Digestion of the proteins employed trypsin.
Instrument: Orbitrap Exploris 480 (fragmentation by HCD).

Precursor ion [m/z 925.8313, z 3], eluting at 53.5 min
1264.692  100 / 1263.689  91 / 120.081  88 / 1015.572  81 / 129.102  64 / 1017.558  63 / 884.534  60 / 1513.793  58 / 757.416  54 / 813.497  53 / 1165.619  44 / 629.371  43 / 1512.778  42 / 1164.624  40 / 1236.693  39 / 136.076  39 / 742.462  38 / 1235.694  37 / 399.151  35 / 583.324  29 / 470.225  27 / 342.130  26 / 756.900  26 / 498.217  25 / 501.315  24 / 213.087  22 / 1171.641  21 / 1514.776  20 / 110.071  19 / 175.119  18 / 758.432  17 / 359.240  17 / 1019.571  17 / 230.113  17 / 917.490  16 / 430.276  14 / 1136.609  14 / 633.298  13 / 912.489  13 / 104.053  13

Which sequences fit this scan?
RLWISTPYFVPDEGVMAALQAAALR, probability 99%

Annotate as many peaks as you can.
1264.692: b10+ isotope, 1263.689: b10+, 120.081: immonium F, 1015.572: y10+, 1017.558: b8+, 884.534: y9+, 1513.793: y15+ isotope, 813.497: y8+, 1165.619: b9+ isotope, 629.371: y6+, 1512.778: y15+, 1164.624: b9+, 1236.693: a10+ isotope, 136.076: immonium Y, 742.462: y7+, 1235.694: a10+, 399.151: internal-PDEG, 342.130: internal-PDE, 756.900: y15++, 498.217: internal-PDEGV, 501.315: y5+, 213.087: internal-PD, 1171.641: y12+, 175.119: y1+, 359.240: y3+, 430.276: y4+, 104.053: immonium M

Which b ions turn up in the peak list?
b8, b9 and b10.

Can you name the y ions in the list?
y1, y3, y4, y5, y6, y7, y8, y9, y10, y12 and y15.

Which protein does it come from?
Cardiolipin synthase (Amuc_2033, B2UP72), residues 334 to 358.

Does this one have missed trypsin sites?
1, C-terminal to R1.